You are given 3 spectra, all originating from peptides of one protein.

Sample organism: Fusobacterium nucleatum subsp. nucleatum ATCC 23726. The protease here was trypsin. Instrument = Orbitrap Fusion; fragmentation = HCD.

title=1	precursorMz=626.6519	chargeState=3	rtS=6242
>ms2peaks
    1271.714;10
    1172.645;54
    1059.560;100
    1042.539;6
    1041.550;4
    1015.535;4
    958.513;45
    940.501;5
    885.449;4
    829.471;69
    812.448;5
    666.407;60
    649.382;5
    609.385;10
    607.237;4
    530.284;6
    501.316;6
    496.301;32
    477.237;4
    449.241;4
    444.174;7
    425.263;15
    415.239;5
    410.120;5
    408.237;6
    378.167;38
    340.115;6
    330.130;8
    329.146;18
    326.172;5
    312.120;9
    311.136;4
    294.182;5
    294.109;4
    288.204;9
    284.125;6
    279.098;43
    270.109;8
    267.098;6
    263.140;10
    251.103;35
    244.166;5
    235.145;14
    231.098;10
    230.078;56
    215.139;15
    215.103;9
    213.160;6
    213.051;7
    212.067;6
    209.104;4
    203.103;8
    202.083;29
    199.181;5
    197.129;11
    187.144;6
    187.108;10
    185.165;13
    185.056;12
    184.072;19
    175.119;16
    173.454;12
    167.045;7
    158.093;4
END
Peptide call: NDVDYVITEYGIAHLR - 0.99
Peak labels: 175.119 (y_1); 288.204 (y_2); 425.263 (y_3); 496.301 (y_4); 609.385 (y_5); 666.407 (y_6); 829.471 (y_7); 415.239 (y_7^2); 958.513 (y_8); 1059.560 (y_9); 530.284 (y_9^2); 1172.645 (y_10); 1271.714 (y_11); 230.078 (b_2); 329.146 (b_3); 444.174 (b_4); 607.237 (b_5); 158.093 (y_1-NH3); 408.237 (y_3-NH3); 649.382 (y_6-NH3); 812.448 (y_7-NH3); 940.501 (y_8-H2O); 1041.550 (y_9-H2O); 1042.539 (y_9-NH3); 212.067 (b_2-H2O); 213.051 (b_2-NH3); 311.136 (b_3-H2O); 312.120 (b_3-NH3); 202.083 (a_2); 185.165 (internal VI-CO); 187.108 (internal DV-CO); 187.144 (internal IT-CO); 197.129 (internal IT-H2O); 203.103 (internal TE-CO); 209.104 (internal AH); 213.160 (internal VI); 215.103 (internal DV); 215.139 (internal IT); 231.098 (internal TE); 235.145 (internal YV-CO); 251.103 (internal DY-CO); 263.140 (internal YV); 279.098 (internal DY); 330.130 (internal DVD); 378.167 (internal VDY); 477.237 (internal VDYV)

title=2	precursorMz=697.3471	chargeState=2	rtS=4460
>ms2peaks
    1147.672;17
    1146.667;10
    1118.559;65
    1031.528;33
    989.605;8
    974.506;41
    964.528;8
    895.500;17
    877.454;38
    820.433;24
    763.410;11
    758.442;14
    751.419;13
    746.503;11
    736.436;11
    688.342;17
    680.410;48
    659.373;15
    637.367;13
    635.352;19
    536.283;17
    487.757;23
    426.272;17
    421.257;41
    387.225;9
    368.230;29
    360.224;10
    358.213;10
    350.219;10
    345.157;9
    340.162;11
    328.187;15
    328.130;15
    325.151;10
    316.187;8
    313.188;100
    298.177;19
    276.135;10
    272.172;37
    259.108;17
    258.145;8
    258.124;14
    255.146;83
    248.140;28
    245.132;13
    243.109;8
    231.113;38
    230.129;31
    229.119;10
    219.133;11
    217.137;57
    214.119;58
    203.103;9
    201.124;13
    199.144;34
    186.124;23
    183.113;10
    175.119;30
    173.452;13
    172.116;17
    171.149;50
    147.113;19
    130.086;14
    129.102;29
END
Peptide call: QFSGPGGQVDFVR - 0.99
Peak labels: 175.119 (y_1); 421.257 (y_3); 536.283 (y_4); 635.352 (y_5); 763.410 (y_6); 820.433 (y_7); 877.454 (y_8); 974.506 (y_9); 487.757 (y_9^2); 1031.528 (y_10); 1118.559 (y_11); 276.135 (b_2); 258.124 (b_2-H2O); 259.108 (b_2-NH3); 345.157 (b_3-H2O); 248.140 (a_2); 688.342 (precursor-H2O^2); 243.109 (internal GGQ); 340.162 (internal PGGQ)
Likely also present: TTLALHVIAEAQK (2+), giving 147.113 (y_1); 203.103 (b_2); 316.187 (b_3); 387.225 (b_4); 637.367 (b_6); 659.373 (y_6); 736.436 (b_7); 758.442 (y_7); 895.500 (y_8)

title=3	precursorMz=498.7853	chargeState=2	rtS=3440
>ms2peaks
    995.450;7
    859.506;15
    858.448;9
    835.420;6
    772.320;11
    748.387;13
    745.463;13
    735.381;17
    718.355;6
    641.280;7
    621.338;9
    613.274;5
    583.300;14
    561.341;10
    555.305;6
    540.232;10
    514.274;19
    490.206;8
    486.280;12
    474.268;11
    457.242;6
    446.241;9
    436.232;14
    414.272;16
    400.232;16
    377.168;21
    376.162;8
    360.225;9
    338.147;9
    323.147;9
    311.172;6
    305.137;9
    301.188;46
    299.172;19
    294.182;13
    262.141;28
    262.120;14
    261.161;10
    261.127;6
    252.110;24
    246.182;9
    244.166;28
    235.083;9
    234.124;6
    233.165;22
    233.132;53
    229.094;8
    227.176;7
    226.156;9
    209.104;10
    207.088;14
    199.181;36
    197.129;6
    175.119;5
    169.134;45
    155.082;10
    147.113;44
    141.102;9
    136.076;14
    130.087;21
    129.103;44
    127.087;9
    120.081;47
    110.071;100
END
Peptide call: HNALFIGPK - 0.99
Peak labels: 147.113 (y_1); 244.166 (y_2); 301.188 (y_3); 414.272 (y_4); 561.341 (y_5); 745.463 (y_7); 859.506 (y_8); 252.110 (b_2); 323.147 (b_3); 436.232 (b_4); 583.300 (b_5); 129.103 (y_1-H2O); 130.087 (y_1-NH3); 226.156 (y_2-H2O); 235.083 (b_2-NH3); 305.137 (b_3-H2O); 555.305 (a_5); 127.087 (internal GP-CO); 155.082 (internal GP); 233.165 (internal LF-CO); 261.161 (internal LF); 299.172 (internal NAL); 446.241 (internal NALF); 110.071 (H immonium); 120.081 (F immonium)
Likely also present: M(ox)INFNNVK (2+), giving 246.182 (y_2); 261.127 (b_2); 360.225 (y_3); 474.268 (y_4); 621.338 (y_5); 735.381 (y_6)

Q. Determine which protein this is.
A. 4-hydroxybutyrate coenzyme A transferase (cat, D5RAM8).

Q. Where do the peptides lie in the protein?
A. HNALFIGPK (78-86), QFSGPGGQVDFVR (332-344), NDVDYVITEYGIAHLR (385-400).

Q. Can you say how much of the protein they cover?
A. That is 38 of 434 residues, so 9%.